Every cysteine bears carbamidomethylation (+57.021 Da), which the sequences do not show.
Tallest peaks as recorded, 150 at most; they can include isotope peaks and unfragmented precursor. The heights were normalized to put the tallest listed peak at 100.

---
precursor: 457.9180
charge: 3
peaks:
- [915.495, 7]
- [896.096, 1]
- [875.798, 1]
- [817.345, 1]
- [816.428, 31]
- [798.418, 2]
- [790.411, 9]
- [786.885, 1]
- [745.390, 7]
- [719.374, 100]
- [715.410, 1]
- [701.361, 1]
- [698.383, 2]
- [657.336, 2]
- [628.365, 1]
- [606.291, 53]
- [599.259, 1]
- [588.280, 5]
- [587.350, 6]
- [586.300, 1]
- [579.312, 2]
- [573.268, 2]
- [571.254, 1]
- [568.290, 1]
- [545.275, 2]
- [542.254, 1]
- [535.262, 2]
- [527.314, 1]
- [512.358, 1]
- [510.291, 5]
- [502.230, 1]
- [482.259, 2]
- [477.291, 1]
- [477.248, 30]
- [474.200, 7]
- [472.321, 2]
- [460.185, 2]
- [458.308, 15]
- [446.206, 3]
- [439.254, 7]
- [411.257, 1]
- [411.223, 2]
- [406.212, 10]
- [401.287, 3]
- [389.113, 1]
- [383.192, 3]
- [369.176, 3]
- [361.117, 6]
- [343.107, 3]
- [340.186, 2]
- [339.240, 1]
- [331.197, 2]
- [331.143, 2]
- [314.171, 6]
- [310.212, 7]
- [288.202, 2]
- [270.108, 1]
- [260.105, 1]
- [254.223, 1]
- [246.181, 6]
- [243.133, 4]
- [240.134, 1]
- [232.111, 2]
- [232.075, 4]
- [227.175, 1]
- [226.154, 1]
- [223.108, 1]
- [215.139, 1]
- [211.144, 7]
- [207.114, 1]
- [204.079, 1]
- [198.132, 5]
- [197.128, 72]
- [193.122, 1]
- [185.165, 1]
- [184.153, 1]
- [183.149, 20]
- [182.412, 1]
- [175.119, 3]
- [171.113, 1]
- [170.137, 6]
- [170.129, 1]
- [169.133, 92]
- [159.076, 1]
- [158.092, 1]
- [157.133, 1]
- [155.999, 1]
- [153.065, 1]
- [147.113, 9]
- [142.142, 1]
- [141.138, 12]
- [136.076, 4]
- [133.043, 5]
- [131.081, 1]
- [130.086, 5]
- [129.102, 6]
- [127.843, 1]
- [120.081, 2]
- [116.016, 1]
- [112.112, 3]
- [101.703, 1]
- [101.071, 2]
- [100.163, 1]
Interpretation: KPLCSAQDALLR
Match probability: 90%
Monoisotopic mass: 1370.7340 Da; Mass error: -1.3 ppm; Backbone bonds with an ion: 9 of 11; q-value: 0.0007; Neutral mass: 1370.732 Da; Residues whose order the peaks leave open: K1-P2, C4-S5
Peak identities:
mz,ion
175.119,y1
288.202,y2
401.287,y3
472.321,y4
587.350,y5
715.410,y6
226.154,b2
339.240,b3
586.300,b5
657.336,b6
158.092,y1-17
698.383,y6-17
568.290,b5-18
101.071,Q immonium
133.043,C(cam) immonium

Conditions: The sample material stems from Nicotiana benthamiana. Sample details: material: leaf nuclear fractions and isolated Cajal bodies; extract: fluorescence-activated sorted nuclei and particles, crosslink reversed; method: label-free, Orbitrap Exploris 480, top20 HCD; pooled peak list. Digestion: trypsin. The software merged each recognised isotope cluster into one peak at charge 1.